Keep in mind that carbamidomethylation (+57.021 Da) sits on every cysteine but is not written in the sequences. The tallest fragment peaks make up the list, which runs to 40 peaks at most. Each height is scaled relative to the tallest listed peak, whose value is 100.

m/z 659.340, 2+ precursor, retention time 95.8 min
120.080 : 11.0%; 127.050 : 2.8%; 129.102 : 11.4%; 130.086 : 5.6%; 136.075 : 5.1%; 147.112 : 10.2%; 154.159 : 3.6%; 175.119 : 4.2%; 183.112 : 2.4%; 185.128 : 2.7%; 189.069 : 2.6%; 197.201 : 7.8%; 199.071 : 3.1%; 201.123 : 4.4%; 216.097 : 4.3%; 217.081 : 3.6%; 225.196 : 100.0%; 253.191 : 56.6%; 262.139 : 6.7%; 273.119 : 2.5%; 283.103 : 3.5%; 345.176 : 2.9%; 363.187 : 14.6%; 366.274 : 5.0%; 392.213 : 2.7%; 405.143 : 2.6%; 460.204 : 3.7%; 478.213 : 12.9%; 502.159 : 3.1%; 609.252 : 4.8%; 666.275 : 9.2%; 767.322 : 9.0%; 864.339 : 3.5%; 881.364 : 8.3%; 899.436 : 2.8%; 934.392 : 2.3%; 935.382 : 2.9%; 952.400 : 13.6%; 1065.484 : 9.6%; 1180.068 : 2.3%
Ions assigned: 147.112: y1 +K, 262.139: y2 +D, 363.187: y3 +T, 478.213: y4 +D, 609.252: y5 +M, 666.275: y6 +G, 767.322: y7 +T, 881.364: y8 +N, 952.400: y9 +A, 1065.484: y10 +I, 253.191: b2 +(+26.02)-IL, 366.274: b3 +I, 129.102: y1-H2O, 130.086: y1-NH3, 345.176: y3-H2O, 460.204: y4-H2O, 864.339: y8-NH3, 934.392: y9-H2O, 935.382: y9-NH3, 225.196: a2, 185.128: internal IA, 189.069: internal GM, 199.071: internal DT-H2O, 216.097: internal NT, 217.081: internal DT, 273.119: internal NTG, 405.143: internal TGMD
Likeliest peptide: (+26.02)-ILIANTGMDTDK
Assignment confidence: 0.85
Alternative assignments: nothing close
Modifications: an acetaldehyde adduct on the N-terminus; Explained intensity: 85%; Bonds covered: 10 of 11; Source protein: T-complex protein 1 subunit beta (CCT2, P78371); Organism: Homo sapiens; Precursor neutral mass: 1316.665 Da

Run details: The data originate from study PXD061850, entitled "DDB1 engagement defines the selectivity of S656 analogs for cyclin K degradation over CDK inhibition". The sample was prepared from Homo sapiens. The study characterises S656, a molecular glue degrader that drives CRL4-dependent degradation of cyclin K, found in a phenotypic screen of primary acute myeloid leukemia specimens. Whole-proteome mass spectrometry compared OCI-AML5 cells treated for 5 hours with 8 µM S656 or DMSO vehicle in biological triplicate. Conditions of this sample: strain: OCI-AML5; material: cells. The protein sample was treated with trypsin for digestion. The fragmentation method was HCD, and the measurements were made on Q Exactive HF.